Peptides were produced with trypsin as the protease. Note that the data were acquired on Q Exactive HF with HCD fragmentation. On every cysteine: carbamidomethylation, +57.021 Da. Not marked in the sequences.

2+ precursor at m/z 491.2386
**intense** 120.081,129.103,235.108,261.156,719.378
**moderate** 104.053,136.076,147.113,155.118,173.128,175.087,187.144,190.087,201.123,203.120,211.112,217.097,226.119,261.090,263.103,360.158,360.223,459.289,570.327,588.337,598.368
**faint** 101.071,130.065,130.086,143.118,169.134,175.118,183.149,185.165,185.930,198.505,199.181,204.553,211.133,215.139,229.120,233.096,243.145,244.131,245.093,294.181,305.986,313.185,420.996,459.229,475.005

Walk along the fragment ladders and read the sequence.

A precursor at m/z 491.2386 with charge 2+ means a neutral mass of 980.463 Da.

y series, read from the C-terminus, beginning at water plus a proton (19.018):
y1 147.113: +128.095 = K
y2 261.156: +114.043 = N
y3 360.223: +99.067 = V
y4 459.289: +99.066 = V
y5 588.337: +129.048 = E
y6 719.378: +131.041 = M
Gap between the last y ion and the whole peptide (MH+): 262.09 = perhaps D + F, or M + M (order unknown)

These steps get as far as [262.09]MEVVNK, leaving the gaps open.

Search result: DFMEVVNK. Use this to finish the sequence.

DF weighs 262.095, for the gap of 262.09.
Total: 980.464 Da calculated, 980.463 Da from the precursor.

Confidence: 99%
Peak identities:
104.053,immonium M
120.081,immonium F
129.103,y1-H2O
130.086,y1-NH3
147.113,y1
201.123,EV-CO internal
229.120,EV internal
233.096,ME-CO internal
235.108,a2
243.145,y2-H2O
244.131,y2-NH3
245.093,b2-H2O
261.090,ME internal
261.156,y2
263.103,b2
313.185,VVN internal
360.158,MEV internal
360.223,y3
459.229,MEVV internal
459.289,y4
570.327,y5-H2O
588.337,y5
719.378,y6